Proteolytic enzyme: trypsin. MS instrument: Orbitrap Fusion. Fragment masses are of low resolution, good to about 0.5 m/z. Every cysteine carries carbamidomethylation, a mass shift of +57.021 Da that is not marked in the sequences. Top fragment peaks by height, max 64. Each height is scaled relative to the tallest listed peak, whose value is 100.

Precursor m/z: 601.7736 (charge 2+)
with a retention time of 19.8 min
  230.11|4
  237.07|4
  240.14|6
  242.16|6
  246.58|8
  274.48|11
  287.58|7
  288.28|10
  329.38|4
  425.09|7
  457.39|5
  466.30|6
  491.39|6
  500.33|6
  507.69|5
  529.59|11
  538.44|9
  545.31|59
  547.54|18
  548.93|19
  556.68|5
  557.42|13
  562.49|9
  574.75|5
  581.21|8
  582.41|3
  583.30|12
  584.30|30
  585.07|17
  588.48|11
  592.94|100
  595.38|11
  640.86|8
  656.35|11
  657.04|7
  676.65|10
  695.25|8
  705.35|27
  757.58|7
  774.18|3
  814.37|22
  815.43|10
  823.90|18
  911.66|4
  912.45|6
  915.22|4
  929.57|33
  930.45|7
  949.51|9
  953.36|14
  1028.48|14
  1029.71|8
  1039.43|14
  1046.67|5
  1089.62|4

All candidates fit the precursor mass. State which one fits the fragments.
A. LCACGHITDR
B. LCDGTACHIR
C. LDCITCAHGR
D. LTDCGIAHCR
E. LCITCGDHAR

B, that is, LCDGTACHIR. b and y ions with a match: 8 for A, 13 for B, 4 for C, 5 for D and 7 for E.

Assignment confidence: 99%
Labelled peaks:
592.94 precursor-H2O++
545.31 y9++
929.57 y8
814.37 y7
1028.48 b9
656.35 y5
288.28 y2
815.43 y7 isotope
757.58 y6
930.45 y8 isotope
912.45 y8-NH3
1089.62 y9
915.22 b8